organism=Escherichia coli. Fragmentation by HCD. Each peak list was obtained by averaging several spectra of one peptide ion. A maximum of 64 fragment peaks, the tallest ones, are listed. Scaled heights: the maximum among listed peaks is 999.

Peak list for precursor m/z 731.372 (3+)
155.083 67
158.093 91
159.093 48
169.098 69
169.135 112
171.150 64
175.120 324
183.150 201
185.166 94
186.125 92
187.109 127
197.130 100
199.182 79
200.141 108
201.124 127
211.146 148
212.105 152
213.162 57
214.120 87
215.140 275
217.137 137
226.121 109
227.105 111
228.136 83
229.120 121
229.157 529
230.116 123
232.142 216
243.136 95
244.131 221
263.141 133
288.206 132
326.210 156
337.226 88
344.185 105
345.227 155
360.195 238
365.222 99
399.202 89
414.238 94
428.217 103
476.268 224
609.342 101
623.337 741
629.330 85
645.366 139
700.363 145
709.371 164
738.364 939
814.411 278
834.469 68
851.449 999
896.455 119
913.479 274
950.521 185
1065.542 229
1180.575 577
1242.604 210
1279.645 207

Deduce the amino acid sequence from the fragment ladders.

A precursor at m/z 731.372 with charge 3+ means a neutral mass of 2191.094 Da.

y series, read from the C-terminus, beginning at water plus a proton (19.018):
y1 175.120: +156.102 = R
y2 232.142: +57.022 = G
y3 345.227: +113.085 = L/I
y4 476.268: +131.041 = M
y5 623.337: +147.069 = F
y6 738.364: +115.027 = D
y7 851.449: +113.085 = L/I
y8 950.521: +99.072 = V
y9 1065.542: +115.021 = D
y10 1180.575: +115.033 = D
y11 1279.645: +99.070 = V
MH+ minus the last y ion: 912.46 = an open gap

The b ions, taken from the N-terminus, build up from a proton (1.007):
b? 414.238: +413.231 = an open gap
b? 629.330: +215.092 = tentatively N + T, or Q + S, order unknown
b? 700.363: +71.033 = A
b? 814.411: +114.048 = N
b? 913.479: +99.068 = V
b? 1242.604: +329.125 = an open gap

Putting the steps together: (413.231 Da)(215.092 Da)ANVVDDVLDFMLGR. This is not a full sequence. Any L could be I.

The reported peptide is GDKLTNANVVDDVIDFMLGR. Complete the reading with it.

GDKL accounts for the 413.231 gap (calc. 413.227).
TN accounts for the 215.092 gap (calc. 215.091).
Calculated mass 2191.094 Da; observed 2191.094 Da.

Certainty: high
Peaks accounted for: y1-17 = 158.09; y1 = 175.12; internal VI-28 = 185.17; internal NV-28 = 186.13; internal LT-18 = 197.13; internal ID-28 = 201.12; internal VI = 213.16; internal NV = 214.12; internal LT = 215.14; internal ID = 229.12; y2 = 232.14; internal DK = 244.13; y3 = 345.23; internal NANV = 399.20; b4 = 414.24; internal NVVD = 428.22; y4 = 476.27; y5 = 623.34; b6 = 629.33; b7 = 700.36; y6 = 738.36; b8 = 814.41; y7 = 851.45; b9-17 = 896.46; b9 = 913.48; y8 = 950.52; y9 = 1065.54; y10 = 1180.58; b12 = 1242.60; y11 = 1279.65